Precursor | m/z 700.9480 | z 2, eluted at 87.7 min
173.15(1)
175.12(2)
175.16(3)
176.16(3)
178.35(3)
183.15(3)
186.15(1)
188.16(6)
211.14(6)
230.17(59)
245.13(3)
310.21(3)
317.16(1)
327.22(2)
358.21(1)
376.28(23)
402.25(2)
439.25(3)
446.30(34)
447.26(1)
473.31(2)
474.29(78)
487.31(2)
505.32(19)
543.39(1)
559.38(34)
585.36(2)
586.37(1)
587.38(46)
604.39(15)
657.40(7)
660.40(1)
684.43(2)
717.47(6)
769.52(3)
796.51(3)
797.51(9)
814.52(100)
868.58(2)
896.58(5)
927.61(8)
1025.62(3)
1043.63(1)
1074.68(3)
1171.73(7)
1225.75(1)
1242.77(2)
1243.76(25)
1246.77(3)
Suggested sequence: (+229.16)-PFIPLVEK(+229.16) (0.99)
Modifications: a TMT 6/10/11-plex tag on the N-terminus and a TMT 6/10/11-plex tag on K8
Formula: C63[13C]8H115N11[15N]2O15
Calculated monoisotopic mass: 1399.8845 Da
Precursor mass error: -2.2 ppm
Share of listed intensity explained: 86%
From protein: Damage-control phosphatase ARMT1 (ARMT1, Q9H993)
Protein positions: 74-81
Stretches of unproven order: none
Annotation:
173.15(1) = ?
175.12(2) = ?
175.16(3) = ?
176.16(3) = ?
178.35(3) = ?
183.15(3) = int(IP-CO)
186.15(1) = ?
188.16(6) = ?
211.14(6) = int(IP)
230.17(59) = cleaved tag
245.13(3) = ?
310.21(3) = int(PLV)
317.16(1) = ?
327.22(2) = b1
358.21(1) = int(FIP)
376.28(23) = y1
402.25(2) = ?
439.25(3) = int(PLVE)
446.30(34) = a2
447.26(1) = ?
473.31(2) = ?
474.29(78) = b2
487.31(2) = y2-H2O
505.32(19) = y2
543.39(1) = ?
559.38(34) = a3
585.36(2) = ?
586.37(1) = y3-H2O
587.38(46) = b3
604.39(15) = y3
657.40(7) = ?
660.40(1) = ?
684.43(2) = b4
717.47(6) = y4
769.52(3) = a5
796.51(3) = y5-H2O
797.51(9) = b5
814.52(100) = y5
868.58(2) = a6
896.58(5) = b6
927.61(8) = y6
1025.62(3) = b7
1043.63(1) = ?
1074.68(3) = y7
1171.73(7) = ?
1225.75(1) = ?
1242.77(2) = ?
1243.76(25) = ?
1246.77(3) = ?

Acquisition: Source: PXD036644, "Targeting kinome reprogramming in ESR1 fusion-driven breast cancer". The study covers Homo sapiens and Mus musculus. Sample details: material: patient-derived xenograft tumor; clinical group: ER-positive breast cancer; fraction: 04. enzyme=trypsin. Instrument = LTQ Orbitrap; fragmentation = HCD.